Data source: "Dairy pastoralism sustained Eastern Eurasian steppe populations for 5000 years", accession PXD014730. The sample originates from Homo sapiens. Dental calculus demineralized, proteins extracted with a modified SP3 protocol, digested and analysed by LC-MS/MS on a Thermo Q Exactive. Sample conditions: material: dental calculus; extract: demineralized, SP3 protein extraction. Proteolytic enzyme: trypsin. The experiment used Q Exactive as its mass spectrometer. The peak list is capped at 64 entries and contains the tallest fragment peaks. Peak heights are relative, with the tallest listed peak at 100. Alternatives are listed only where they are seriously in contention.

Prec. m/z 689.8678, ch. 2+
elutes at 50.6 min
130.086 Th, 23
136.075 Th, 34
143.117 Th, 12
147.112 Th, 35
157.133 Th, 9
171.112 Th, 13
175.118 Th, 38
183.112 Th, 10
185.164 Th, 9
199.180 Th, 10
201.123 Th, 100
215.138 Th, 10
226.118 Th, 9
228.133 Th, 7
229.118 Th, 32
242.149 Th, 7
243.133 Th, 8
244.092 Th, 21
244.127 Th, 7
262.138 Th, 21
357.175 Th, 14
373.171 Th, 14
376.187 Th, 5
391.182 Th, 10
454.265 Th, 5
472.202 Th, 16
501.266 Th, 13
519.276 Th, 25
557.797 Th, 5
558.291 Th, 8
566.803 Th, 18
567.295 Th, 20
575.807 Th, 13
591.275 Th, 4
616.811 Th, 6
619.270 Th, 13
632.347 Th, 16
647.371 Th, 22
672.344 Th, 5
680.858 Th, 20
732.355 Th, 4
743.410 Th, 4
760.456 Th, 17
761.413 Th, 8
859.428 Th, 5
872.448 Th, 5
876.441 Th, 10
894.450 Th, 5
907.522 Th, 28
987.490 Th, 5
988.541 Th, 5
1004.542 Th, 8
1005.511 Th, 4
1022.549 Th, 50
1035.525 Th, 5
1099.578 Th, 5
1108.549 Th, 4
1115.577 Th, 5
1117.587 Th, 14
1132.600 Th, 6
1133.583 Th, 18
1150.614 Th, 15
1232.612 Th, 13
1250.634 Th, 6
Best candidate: DLQN[Deamidated]FLKKEN[Deamidated]K
Confidence: 0.99
Chemical formula: C61H99N15O21
Calculated mass: 1377.7140 Da
Error: +5.1 ppm
Matched intensity: 72%
Backbone bonds with an ion: 10 of 10
From protein: Protein S100-A9 (S100A9, P06702)
Residues: 44-54
Neutral mass: 1377.721 Da
Fragment annotation:
m/z 201.12: a2
m/z 1022.55: y8
m/z 147.11: y1
m/z 229.12: b2
m/z 907.52: y7
m/z 519.28: y4
m/z 130.09: y1-NH3
m/z 647.37: y5
m/z 262.14: y2
m/z 244.09: internal QN[Deamidated]
m/z 567.30: y9-NH3^2+
m/z 680.86: p-H2O^2+
m/z 1133.58: y9-NH3
m/z 566.80: y9-H2O^2+
m/z 760.46: y6
m/z 472.20: b4
m/z 632.35: y10^2+
m/z 1150.61: y9
m/z 373.17: y3-H2O
m/z 1117.59: b9
m/z 357.18: b3
m/z 575.81: y9^2+
m/z 1232.61: b10
m/z 501.27: y4-H2O
m/z 619.27: b5
m/z 391.18: y3
m/z 1004.54: y8-H2O
m/z 242.15: internal LQ
m/z 244.13: y2-H2O
m/z 616.81: b10^2+
m/z 1132.60: y9-H2O
m/z 1099.58: b9-H2O
m/z 988.54: b8
m/z 454.27: y7^2+
m/z 376.19: internal N[Deamidated]FL
m/z 591.28: a5
m/z 732.36: b6